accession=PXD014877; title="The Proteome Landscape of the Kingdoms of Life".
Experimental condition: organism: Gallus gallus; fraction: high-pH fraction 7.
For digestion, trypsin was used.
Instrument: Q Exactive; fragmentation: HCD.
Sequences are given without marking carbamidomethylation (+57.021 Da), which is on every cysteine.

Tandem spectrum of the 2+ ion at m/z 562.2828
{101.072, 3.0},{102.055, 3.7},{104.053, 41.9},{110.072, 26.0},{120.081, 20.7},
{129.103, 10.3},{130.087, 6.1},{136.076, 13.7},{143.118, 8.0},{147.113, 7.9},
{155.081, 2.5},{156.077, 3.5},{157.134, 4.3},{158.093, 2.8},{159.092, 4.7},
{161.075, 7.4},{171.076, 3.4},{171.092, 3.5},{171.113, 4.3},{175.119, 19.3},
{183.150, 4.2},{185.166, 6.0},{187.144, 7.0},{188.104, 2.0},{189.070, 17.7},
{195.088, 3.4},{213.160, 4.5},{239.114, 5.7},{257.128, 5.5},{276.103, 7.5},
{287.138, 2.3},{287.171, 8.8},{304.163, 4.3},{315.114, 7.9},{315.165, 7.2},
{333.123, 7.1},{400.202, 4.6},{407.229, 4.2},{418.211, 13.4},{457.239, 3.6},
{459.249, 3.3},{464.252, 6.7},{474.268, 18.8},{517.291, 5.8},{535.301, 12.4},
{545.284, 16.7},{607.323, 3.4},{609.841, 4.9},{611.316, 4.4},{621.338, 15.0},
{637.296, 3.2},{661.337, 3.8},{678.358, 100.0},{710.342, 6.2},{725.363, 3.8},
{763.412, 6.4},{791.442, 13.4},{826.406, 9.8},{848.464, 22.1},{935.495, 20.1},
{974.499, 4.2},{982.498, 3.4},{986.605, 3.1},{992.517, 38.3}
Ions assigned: 102.055 = immonium E | 104.053 = immonium M | 120.081 = immonium F | 143.118 = internal GI-CO | 158.093 = y1-NH3+ | 161.075 = a2+ | 171.113 = internal GI | 175.119 = y1+ | 189.070 = b2+ | 276.103 = b3+ | 287.138 = y2-NH3+ | 304.163 = y2+ | 315.114 = b4-H2O+ | 315.165 = internal GSGI | 333.123 = b4+ | 457.239 = y4-NH3+ | 459.249 = y9-H2O++ | 474.268 = y4+ | 621.338 = y5+ | 661.337 = y6-NH3+ | 678.358 = y6+ | 791.442 = y7+ | 848.464 = y8+ | 935.495 = y9+ | 974.499 = y10-H2O+ | 992.517 = y10+
Best match: MGSGIGFGIER
ID confidence: 0.99
Lower-ranked matches: none found
Modifications: none | Theoretical neutral mass: 1122.5492 Da | Protein match: Heterogeneous nuclear ribonucleoprotein M (HNRNPM, A0A8V1AIA0) | Precursor neutral mass: 1122.551 Da | Residues whose order the peaks leave open: G8-I9